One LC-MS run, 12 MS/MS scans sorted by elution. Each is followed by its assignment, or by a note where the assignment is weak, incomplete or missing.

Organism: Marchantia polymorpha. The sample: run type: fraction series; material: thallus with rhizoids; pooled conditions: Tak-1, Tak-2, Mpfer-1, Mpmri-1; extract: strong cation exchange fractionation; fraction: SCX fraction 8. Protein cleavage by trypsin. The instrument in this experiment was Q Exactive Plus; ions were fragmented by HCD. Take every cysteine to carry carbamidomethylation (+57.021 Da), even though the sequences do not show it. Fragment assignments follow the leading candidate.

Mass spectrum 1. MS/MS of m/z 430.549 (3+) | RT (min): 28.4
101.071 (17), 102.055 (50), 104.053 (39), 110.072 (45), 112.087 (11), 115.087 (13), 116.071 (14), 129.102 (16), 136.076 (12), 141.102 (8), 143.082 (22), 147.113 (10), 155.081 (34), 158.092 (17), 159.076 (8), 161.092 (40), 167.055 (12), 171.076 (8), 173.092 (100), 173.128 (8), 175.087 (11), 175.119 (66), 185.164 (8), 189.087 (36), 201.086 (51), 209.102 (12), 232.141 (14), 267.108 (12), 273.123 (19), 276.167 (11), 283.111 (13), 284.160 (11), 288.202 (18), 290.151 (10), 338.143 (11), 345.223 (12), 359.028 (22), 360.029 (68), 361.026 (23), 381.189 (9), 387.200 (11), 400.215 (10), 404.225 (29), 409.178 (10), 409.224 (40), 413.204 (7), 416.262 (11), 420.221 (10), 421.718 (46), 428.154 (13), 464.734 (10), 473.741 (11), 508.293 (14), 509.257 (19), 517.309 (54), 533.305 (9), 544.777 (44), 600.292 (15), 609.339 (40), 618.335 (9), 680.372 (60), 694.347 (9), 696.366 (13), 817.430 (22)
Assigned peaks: imm(E) (102.055); imm(H) (110.072); imm(R-NH3) (112.087); int AA-CO (115.087); imm(Y) (136.076); int AA (143.082); y1-NH3 (158.092); a2 (173.092); y1 (175.119); b2 (201.086); int HA (209.102); y2 (232.141); int EH (267.108); int AEH (338.143); y3 (345.223); y7-H2O 2+ (400.215); y7 2+ (409.224); y8-H2O 2+ (464.734); y8 2+ (473.741); y4 (508.293); y9 2+ (509.257); y10 2+ (544.777); y11-H2O 2+ (600.292); y5 (609.339); y6 (680.372); y7 (817.430)
Proposed peptide: AEAAEHATYLGR via the M+1 peak (good)
Modified residues: none; Matched intensity: 51%

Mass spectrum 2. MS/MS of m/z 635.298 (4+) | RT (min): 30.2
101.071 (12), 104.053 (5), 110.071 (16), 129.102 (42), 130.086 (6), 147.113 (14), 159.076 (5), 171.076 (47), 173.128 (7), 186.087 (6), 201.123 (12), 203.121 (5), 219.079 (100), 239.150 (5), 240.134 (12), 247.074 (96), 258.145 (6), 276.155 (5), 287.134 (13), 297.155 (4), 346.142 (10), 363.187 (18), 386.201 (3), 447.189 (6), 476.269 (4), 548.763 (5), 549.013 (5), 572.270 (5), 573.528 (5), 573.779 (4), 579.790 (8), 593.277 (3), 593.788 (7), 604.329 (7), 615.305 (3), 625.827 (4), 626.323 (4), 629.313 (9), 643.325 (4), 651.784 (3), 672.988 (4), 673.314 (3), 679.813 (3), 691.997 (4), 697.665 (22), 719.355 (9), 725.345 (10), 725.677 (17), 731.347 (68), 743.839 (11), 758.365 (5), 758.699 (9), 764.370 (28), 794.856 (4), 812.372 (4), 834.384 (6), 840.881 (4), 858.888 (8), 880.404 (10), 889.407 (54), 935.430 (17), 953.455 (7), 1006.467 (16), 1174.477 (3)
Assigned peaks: imm(Q) (101.071); imm(M) (104.053); imm(H) (110.071); y1-H2O (129.102); y1-NH3 (130.086); y1 (147.113); int TG (159.076); int VT-CO (173.128); int GQ (186.087); int VT (201.123); a2 (219.079); b2 (247.074); y2-H2O (258.145); y2 (276.155); int TGQ (287.134); b3 (346.142); y3 (363.187); int VTGQ (386.201); b4 (447.189); y4 (476.269); y22 4+ (548.763); y22 4+ isotope (549.013); y10 2+ (572.270); y23 4+ (573.528); y23 4+ isotope (573.779); y18 3+ (593.277); y5 (604.329); y13 2+ (679.813); y21 3+ (697.665); y6 (719.355); y22 3+ (731.347); y15 2+ (743.839); y23 3+ (764.370); y16 2+ (812.372); y7 (834.384); y17 2+ (840.881); y18-H2O 2+ (880.404); y18 2+ (889.407); y8 (935.430); y19 2+ (953.455); y9 (1006.467)
Proposed peptide: DMVTGQKPGHGAGTGHATDDQISEK via the M+1 peak (firm)
Modified residues: none; Matched intensity: 79%; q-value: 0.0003

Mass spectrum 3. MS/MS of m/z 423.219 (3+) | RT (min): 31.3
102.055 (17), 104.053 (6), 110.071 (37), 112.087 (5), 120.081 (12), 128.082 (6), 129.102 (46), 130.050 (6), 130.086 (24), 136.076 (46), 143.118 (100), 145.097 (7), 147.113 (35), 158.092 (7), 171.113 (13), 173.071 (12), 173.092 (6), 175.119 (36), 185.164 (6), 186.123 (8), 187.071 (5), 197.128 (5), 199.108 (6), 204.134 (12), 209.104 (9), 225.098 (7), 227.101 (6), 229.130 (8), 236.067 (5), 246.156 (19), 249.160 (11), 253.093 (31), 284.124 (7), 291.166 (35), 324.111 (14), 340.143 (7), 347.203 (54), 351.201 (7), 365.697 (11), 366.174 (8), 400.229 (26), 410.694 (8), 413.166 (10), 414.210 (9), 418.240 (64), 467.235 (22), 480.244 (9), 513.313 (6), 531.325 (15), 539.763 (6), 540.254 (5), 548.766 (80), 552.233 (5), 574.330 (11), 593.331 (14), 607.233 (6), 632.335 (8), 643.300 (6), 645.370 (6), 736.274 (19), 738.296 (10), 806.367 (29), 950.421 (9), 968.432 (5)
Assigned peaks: imm(E) (102.055); imm(R-NH3) (112.087); y1-H2O (129.102); y1-NH3 (130.086); imm(Y) (136.076); a2 (143.118); y1 (147.113); b2 (171.113); y2-H2O (186.123); y2 (204.134); y3 (291.166); y7 2+ (410.694); y8 2+ (467.235); y9-H2O 2+ (539.763); y9-NH3 2+ (540.254); y9 2+ (548.766)
Proposed peptide: GLYIREEDSGK via the M+1 peak (firm)
Modified residues: none; Matched intensity: 43%; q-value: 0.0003

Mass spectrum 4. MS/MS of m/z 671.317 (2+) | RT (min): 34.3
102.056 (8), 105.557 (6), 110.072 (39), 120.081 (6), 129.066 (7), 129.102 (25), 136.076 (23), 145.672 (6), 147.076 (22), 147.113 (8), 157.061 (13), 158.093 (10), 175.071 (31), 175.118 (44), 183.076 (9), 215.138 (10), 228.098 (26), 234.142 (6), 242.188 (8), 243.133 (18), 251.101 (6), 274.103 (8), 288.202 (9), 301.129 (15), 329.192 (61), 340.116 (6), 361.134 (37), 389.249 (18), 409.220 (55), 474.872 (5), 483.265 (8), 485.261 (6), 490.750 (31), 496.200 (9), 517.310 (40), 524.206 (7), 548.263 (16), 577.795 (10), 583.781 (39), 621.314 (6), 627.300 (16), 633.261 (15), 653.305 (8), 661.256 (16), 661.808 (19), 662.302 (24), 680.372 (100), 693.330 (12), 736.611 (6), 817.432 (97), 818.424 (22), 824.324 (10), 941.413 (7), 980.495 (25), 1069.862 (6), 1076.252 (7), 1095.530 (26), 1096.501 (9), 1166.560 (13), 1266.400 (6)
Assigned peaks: imm(H) (110.072); imm(Y) (136.076); a2 (147.076); b2-H2O (157.061); y1-NH3 (158.093); b2 (175.071); y1 (175.118); int TL (215.138); b3-H2O (228.098); int SAD (274.103); y2 (288.202); int YH (301.129); b4 (361.134); y3 (389.249); y6 2+ (409.220); y7 2+ (490.750); a5 (496.200); y4 (517.310); b5 (524.206); y8 2+ (548.263); y9 2+ (583.781); y10 2+ (627.300); a6 (633.261); b6 (661.256); precursor-H2O 2+ (661.808); precursor-NH3 2+ (662.302); y5 (680.372); y6 (817.432); b7 (824.324); y7 (980.495); y8 (1095.530); y9 (1166.560)
Proposed peptide: SSADYHYQTLR via the M+1 peak (firm)
Modified residues: none; Matched intensity: 74%; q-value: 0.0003

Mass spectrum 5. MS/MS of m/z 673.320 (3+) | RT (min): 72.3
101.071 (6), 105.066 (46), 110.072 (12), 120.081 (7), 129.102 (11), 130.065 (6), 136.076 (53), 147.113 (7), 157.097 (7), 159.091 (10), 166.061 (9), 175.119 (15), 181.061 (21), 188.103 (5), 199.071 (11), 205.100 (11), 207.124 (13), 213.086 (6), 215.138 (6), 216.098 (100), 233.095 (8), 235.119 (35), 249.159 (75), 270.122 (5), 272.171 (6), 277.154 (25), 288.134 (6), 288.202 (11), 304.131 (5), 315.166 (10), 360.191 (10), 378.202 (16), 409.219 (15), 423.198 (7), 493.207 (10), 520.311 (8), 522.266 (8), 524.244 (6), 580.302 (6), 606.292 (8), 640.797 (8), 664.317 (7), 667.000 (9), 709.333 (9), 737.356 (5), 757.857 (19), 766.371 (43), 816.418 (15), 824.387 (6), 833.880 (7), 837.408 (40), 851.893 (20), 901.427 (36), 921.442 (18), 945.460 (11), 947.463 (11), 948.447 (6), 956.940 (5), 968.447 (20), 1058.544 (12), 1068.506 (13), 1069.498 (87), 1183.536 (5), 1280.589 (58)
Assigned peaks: imm(Q) (101.071); imm(H) (110.072); imm(F) (120.081); y1 (175.119); a2 (188.103); b2-NH3 (199.071); b2 (216.098); b3 (315.166); y3 (409.219); int STPH (423.198); y4 (524.244); y5-NH3 (606.292); b12 2+ (640.797); y12 2+ (709.333); b7 (737.356); y13 2+ (757.857); y7 (824.387); y15 2+ (851.893); y16 2+ (901.427); y8 (921.442); y17-NH3 2+ (956.940); y9 (1068.506); y10 (1183.536); b12 (1280.589)
Proposed peptide: SQVSTPHPDFPSNVDFSR via the M+1 peak (firm)
Modified residues: none; Matched intensity: 36%; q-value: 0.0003

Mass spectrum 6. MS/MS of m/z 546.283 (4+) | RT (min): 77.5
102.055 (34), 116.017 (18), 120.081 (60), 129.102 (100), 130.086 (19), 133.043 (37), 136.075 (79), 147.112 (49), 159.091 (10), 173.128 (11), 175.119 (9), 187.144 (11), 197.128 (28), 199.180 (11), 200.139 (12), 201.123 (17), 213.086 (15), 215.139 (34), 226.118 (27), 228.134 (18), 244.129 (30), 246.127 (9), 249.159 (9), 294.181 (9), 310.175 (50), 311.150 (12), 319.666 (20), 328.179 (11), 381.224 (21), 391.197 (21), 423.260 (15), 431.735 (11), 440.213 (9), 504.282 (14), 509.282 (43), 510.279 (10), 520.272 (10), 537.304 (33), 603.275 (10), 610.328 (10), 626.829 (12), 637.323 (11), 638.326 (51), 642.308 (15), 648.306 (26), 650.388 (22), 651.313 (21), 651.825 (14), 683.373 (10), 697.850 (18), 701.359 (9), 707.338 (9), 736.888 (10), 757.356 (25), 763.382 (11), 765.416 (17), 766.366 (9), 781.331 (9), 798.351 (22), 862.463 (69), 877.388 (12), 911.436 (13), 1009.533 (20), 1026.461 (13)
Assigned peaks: a1 (102.055); imm(F) (120.081); y1-H2O (129.102); y1-NH3 (130.086); imm(C(cam)) (133.043); imm(Y) (136.075); y1 (147.112); int LN-CO (200.139); int PD (213.086); a2 (215.139); int LN (228.134); int DK (244.129); y2 (310.175); b5-H2O 2+ (319.666); b3-H2O (381.224); int DKF (391.197); y3 (423.260); y7 2+ (431.735); int PDLN (440.213); int IDKF (504.282); b4-H2O (509.282); y4-NH3 (520.272); y4 (537.304); y10 2+ (626.829); b5-H2O (638.326); y5 (650.388); b10-H2O 2+ (651.313); y11 2+ (683.373); b12-H2O 2+ (757.356); y12 2+ (763.382); y6 (765.416); b12 2+ (766.366); b6-H2O (798.351); y7 (862.463); b7-H2O (911.436); y8 (1009.533); b8-H2O (1026.461)
Proposed peptide: ELRQECIDKFPDLNIYK via the M+1 peak (firm)
Modified residues: only the fixed ones; Matched intensity: 75%; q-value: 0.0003

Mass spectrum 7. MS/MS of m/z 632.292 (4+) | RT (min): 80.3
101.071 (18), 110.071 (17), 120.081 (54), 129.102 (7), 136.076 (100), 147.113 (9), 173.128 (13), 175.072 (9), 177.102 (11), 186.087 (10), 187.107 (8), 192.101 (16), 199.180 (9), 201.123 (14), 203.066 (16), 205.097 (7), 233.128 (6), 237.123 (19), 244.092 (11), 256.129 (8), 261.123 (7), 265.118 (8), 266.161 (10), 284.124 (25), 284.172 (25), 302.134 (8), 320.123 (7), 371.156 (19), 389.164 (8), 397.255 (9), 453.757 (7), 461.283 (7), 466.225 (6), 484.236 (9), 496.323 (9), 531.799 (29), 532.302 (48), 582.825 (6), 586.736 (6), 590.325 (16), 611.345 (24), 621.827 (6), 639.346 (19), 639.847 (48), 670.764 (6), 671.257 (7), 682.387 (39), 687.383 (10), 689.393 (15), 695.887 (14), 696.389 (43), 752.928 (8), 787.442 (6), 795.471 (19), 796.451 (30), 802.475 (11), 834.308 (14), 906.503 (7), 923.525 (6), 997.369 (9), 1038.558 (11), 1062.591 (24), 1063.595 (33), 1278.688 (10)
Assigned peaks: imm(Q) (101.071); imm(H) (110.071); imm(F) (120.081); y1-H2O (129.102); imm(Y) (136.076); y1 (147.113); a2 (237.123); b2 (265.118); y2-H2O (266.161); y2 (284.172); int GFD (320.123); y3 (397.255); y8-NH3 2+ (453.757); y4 (496.323); y5 (611.345); y11 2+ (621.827); b12 2+ (670.764); y6 (682.387); y7 (795.471); b7 (834.308); y8-NH3 (906.503); y8 (923.525); b8 (997.369); y9 (1038.558)
Proposed peptide: YTDMHADYTGQGFDQLADVIHK via the M+1 peak (firm)
Modified residues: none; Matched intensity: 42%; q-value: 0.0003

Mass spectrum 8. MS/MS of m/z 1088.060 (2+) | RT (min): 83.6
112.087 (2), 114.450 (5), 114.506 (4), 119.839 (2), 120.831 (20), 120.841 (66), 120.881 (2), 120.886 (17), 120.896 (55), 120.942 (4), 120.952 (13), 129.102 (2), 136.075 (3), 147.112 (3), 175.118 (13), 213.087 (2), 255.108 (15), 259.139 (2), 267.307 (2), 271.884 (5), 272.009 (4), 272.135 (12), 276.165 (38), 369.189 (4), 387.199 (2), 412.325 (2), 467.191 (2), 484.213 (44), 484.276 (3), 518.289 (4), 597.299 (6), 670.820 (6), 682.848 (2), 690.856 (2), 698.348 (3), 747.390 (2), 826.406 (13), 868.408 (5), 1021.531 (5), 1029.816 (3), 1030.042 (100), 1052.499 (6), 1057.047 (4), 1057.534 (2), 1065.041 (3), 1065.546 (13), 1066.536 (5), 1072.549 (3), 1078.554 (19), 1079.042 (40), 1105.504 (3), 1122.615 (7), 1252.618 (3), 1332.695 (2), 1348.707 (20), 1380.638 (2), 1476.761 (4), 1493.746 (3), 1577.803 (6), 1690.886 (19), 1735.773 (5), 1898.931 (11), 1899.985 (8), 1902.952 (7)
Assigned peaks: imm(R-NH3) (112.087); imm(Y) (136.075); y1 (175.118); int PD (213.087); b2-NH3 (255.108); y2-NH3 (259.139); b2 (272.135); y2 (276.165); b3 (369.189); y3-H2O (387.199); b4-NH3 (467.191); b4 (484.213); y4 (518.289); b5 (597.299); b6 (698.348); b13 2+ (747.390); b7 (826.406); y17-NH3 2+ (1021.531); y17 2+ (1030.042); b9 (1052.499); precursor-H2O 2+ (1078.554); precursor-NH3 2+ (1079.042); y9 (1122.615); b11 (1252.618); y11 (1348.707); y12 (1476.761); b13 (1493.746); y13 (1577.803); y14 (1690.886); b16 (1898.931); y16 (1902.952)
Proposed peptide: DRPDLTQPESLQLYLETR via the M+1 peak (firm)
Modified residues: none; Matched intensity: 60%; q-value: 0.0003

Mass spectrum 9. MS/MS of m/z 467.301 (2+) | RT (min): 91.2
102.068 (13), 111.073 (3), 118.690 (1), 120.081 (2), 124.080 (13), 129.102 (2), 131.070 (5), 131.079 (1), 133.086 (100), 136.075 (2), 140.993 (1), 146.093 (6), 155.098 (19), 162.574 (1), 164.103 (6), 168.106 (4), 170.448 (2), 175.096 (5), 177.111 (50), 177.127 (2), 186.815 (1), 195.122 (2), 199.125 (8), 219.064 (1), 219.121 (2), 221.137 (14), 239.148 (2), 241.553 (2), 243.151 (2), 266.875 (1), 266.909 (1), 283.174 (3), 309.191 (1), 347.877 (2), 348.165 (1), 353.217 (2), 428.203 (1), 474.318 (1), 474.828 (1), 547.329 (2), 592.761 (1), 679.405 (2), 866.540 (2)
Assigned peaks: nothing assigned
Proposed peptide: no confident match

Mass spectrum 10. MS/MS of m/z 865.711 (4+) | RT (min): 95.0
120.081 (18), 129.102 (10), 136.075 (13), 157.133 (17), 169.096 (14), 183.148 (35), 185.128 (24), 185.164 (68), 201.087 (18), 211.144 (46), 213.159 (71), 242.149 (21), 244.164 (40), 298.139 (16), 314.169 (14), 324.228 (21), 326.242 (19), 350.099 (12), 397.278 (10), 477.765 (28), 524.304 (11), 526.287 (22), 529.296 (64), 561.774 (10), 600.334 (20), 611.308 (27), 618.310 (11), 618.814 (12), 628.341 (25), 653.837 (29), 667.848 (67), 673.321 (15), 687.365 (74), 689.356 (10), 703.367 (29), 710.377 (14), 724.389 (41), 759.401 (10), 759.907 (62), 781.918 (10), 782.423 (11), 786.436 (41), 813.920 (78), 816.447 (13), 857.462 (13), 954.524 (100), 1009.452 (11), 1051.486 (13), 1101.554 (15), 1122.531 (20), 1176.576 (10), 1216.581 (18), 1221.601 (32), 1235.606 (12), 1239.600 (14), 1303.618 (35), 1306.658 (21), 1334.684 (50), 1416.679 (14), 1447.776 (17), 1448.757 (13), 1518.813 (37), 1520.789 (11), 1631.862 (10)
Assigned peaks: y1-H2O (129.102); int LA-CO (157.133); int PA (169.096); int PL-CO (183.148); int LA (185.128); a2 (185.164); int AE (201.087); int PL (211.144); b2 (213.159); y2 (244.164); int AEP (298.139); int IAE (314.169); int PLL (324.228); b3 (326.242); int SDM(ox) (350.099); b4 (397.278); y10 2+ (477.765); int PLLSD (526.287); y5 (529.296); y6 (600.334); b12 2+ (611.308); b13 2+ (667.848); int PLLSDM(ox) (673.321); y7 (687.365); b14 2+ (724.389); b15 2+ (759.907); y16-CH4SO 2+ (781.918); y16-CH4SO 2+ isotope (782.423); y8 (786.436); y16 2+ (813.920); b16 2+ (816.447); y9 (857.462); y10 (954.524); y11 (1101.554); y12 (1216.581); b12 (1221.601); y13 (1303.618); b13 (1334.684); y14 (1416.679); b14 (1447.776); b15 (1518.813)
Proposed peptide: IVLAASGVDHEELLAIAEPLLSDM(ox)PAVSAPSTPK via the M+2 peak (firm)
Modified residues: oxidation on M24; Matched intensity: 79%; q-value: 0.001

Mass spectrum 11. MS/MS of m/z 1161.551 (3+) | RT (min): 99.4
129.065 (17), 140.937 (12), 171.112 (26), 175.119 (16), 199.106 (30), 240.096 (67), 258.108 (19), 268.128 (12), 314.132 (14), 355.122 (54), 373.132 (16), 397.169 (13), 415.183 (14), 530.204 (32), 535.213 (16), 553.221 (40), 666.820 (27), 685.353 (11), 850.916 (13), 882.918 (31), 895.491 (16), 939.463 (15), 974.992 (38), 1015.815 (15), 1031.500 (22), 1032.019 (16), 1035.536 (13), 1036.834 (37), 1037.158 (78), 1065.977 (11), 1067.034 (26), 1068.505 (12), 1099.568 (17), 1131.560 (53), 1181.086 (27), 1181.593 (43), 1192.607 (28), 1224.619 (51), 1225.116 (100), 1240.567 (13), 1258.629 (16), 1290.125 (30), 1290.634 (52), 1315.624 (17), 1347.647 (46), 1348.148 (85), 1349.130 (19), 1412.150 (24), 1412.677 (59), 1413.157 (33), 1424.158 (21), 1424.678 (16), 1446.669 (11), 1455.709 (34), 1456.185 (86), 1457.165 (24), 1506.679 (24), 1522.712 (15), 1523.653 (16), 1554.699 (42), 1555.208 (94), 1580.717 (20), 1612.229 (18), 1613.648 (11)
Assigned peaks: y1 (175.119); b2-H2O (240.096); b2 (258.108); int DPT (314.132); b3-H2O (355.122); b3 (373.132); int PTSED (530.204); b5-H2O (553.221); y11 2+ (666.820); y15-CH4SO 2+ (850.916); y15 2+ (882.918); y16 2+ (939.463); y17 2+ (974.992); y19 2+ (1067.034); y20-CH4SO 2+ (1099.568); y20 2+ (1131.560); y21 2+ (1181.086); y21 2+ isotope (1181.593); y22-CH4SO 2+ (1192.607); y22 2+ (1224.619); y22 2+ isotope (1225.116); y23 2+ (1290.125); y23 2+ isotope (1290.634); y11-NH3 (1315.624); y24 2+ (1347.647); y24 2+ isotope (1348.148); y25 2+ (1412.150); y26-H2O 2+ (1446.669); y26 2+ (1455.709); y28 2+ (1554.699); y28 2+ isotope (1555.208); y29 2+ (1612.229)
Proposed peptide: EQDPTSEDMSVEAIALGFLDVANEAM(ox)CRPIR via the M+2 peak (good)
Modified residues: oxidation on M26; Matched intensity: 61%; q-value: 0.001

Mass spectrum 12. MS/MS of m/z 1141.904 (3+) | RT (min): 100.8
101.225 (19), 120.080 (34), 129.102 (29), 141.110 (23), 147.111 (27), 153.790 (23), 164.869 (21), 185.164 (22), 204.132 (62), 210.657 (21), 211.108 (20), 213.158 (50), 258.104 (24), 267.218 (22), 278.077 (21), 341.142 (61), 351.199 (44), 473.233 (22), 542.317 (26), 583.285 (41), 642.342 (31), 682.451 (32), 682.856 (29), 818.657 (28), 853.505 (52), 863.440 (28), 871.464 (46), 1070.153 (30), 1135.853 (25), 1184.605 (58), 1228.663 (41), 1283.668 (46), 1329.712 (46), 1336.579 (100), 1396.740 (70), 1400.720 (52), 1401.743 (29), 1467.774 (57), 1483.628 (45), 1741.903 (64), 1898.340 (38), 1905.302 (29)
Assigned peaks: imm(F) (120.080); y1-H2O (129.102); y1 (147.111); y2 (204.132); y3 (351.199); y5 (583.285); b11 2+ (642.342); b7 (853.505); b10 (1184.605); b11 (1283.668); y11 (1336.579); y12 (1483.628)
Proposed peptide: RLIEDILSEDVLAQETLFGFEQEYTMFGK via the M+2 peak (good)
Modified residues: none; Matched intensity: 36%; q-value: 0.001